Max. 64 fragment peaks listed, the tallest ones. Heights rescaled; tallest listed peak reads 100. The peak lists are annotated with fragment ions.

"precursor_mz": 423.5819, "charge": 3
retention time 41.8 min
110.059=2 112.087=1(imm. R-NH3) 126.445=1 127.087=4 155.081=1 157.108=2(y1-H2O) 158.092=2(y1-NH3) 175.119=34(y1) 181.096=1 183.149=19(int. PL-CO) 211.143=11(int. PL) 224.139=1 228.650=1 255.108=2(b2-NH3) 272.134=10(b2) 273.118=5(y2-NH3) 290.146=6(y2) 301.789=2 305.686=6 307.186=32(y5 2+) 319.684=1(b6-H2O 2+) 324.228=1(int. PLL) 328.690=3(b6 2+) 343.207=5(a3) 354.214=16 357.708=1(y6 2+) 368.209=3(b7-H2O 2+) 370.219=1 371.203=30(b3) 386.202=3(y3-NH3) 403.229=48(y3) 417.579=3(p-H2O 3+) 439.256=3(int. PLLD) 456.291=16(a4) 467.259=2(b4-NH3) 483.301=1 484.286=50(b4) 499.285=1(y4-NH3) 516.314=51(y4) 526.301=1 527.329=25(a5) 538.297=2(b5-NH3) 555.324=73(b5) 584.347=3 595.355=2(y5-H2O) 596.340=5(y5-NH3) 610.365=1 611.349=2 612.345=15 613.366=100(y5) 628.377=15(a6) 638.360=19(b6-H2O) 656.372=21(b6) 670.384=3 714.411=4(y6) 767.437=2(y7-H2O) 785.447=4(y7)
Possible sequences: {"RDVIATPLLDR": 0.99}
Mods: none; Molecular formula: C55H97N17O17; Calculated monoisotopic mass: 1267.7248 Da; Mass error: -0.8 ppm; Intensity explained: 91%; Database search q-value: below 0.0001; Protein match: Trehalose-6-phosphate phosphatase (SMACR_07606, A0A8S9A197)

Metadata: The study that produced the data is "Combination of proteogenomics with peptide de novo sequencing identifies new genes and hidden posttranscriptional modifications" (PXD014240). Taxonomy: Sordaria macrospora. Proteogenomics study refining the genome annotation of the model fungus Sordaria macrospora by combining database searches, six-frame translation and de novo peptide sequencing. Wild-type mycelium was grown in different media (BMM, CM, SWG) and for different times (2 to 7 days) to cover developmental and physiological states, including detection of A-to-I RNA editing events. Sample details: strain: R19027 (wild type); genotype: wild type; genome: PRJNA391581; material: mycelium; time: 7 days; medium: BMM liquid medium; method: trypsin digestion, pH 8. The proteins were cleaved with trypsin.